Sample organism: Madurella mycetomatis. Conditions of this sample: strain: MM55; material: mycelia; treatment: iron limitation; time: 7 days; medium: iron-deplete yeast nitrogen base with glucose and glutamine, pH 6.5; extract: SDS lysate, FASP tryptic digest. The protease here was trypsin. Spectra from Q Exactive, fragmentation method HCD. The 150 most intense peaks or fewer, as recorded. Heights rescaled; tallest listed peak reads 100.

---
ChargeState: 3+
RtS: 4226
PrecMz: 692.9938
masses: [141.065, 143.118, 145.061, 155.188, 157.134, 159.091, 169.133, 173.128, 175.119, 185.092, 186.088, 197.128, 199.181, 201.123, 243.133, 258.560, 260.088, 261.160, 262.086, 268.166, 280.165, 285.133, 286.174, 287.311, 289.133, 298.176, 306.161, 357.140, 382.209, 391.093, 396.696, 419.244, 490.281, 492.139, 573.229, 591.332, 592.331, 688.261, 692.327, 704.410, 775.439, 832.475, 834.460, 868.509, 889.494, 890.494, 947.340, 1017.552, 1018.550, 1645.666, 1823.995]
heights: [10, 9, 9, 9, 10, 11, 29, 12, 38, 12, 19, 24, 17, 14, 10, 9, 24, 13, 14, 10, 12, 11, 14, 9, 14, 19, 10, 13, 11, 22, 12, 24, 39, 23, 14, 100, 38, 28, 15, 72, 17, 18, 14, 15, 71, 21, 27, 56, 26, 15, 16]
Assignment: SGDPVTC[+57.0215]DDIGAGGALTALMR
Confidence: confident, 99%
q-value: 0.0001
From protein: C-1-tetrahydrofolate synthase, cytoplasmic (MMYC01_207538, A0A175VYW0)
Residues: 591-611
Taxon: Madurella mycetomatis
Assignments: 145.061: b2, 169.133: int. PV-CO, 173.128: int. VT-CO, 175.119: y1, 186.088: int. GAG, 197.128: int. PV, 201.123: int. VT, 260.088: b3, 262.086: int. TC[+57.0215], 268.166: int. ALT-H2O, 280.165: int. PVT-H2O, 286.174: int. ALT, 289.133: y2-NH3, 298.176: int. PVT, 306.161: y2, 357.140: b4, 391.093: int. C[+57.0215]DD, 419.244: y3, 490.281: y4, 492.139: int. TC[+57.0215]DD, 591.332: y5, 592.331: y5 M+1, 688.261: int. PVTC[+57.0215]DD, 704.410: y6, 832.475: y8, 889.494: y9, 890.494: y9 M+1, 947.340: b9, 1017.552: y11, 1018.550: y11 M+1